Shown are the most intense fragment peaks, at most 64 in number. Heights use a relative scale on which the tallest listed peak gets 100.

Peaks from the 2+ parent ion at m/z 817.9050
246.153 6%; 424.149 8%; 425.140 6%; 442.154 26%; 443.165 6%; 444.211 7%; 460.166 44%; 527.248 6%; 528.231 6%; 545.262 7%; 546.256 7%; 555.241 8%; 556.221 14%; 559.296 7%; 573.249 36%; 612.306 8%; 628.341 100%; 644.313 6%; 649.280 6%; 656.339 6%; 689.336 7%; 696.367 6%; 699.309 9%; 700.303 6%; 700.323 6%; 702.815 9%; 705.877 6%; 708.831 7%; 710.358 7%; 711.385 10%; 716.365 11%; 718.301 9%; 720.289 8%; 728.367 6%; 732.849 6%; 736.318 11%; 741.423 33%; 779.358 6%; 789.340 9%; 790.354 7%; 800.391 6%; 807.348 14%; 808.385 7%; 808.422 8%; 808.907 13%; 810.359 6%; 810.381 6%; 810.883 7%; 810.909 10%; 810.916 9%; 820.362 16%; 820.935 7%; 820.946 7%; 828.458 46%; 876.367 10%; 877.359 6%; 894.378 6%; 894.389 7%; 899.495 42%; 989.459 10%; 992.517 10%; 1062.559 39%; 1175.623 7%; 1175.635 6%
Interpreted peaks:
* 246.153 = y2+
* 442.154 = b4-H2O+
* 444.211 = internal NSEI
* 460.166 = b4+
* 555.241 = b5-H2O+
* 556.221 = b5-NH3+
* 573.249 = b5+
* 628.341 = y6+
* 696.367 = y13++
* 718.301 = b6-H2O+
* 736.318 = b6+
* 741.423 = y7+
* 779.358 = a7+
* 789.340 = b7-H2O+
* 807.348 = b7+
* 808.907 = p-H2O++
* 828.458 = y8+
* 876.367 = b8-H2O+
* 877.359 = b8-NH3+
* 894.389 = b8+
* 899.495 = y9+
* 989.459 = b9-H2O+
* 1062.559 = y10+
* 1175.635 = y11+
Potential peptides:
- ENSEIYASLPEGVAR (99%)
Modified residues: none
Calculated mass: 1633.7948 Da
Error: +0.4 ppm
Matched intensity: 64%
Source protein: Pyrophosphate--fructose 6-phosphate 1-phosphotransferase (pfp, A0AB35C4Z3)
Position in protein: 353-367
Taxon: Phocaeicola dorei
Residues the ladder does not order: E1-N2, S3-E4, P10-V13, A14-R15

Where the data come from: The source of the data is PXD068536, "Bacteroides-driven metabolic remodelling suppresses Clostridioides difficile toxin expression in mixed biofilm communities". The sample was sourced from Phocaeicola dorei CL02T00C15. Sample conditions: strain: CL02T00C15; medium: SAB+ broth. Digestion was done with trypsin. The peptides were measured on timsTOF Pro.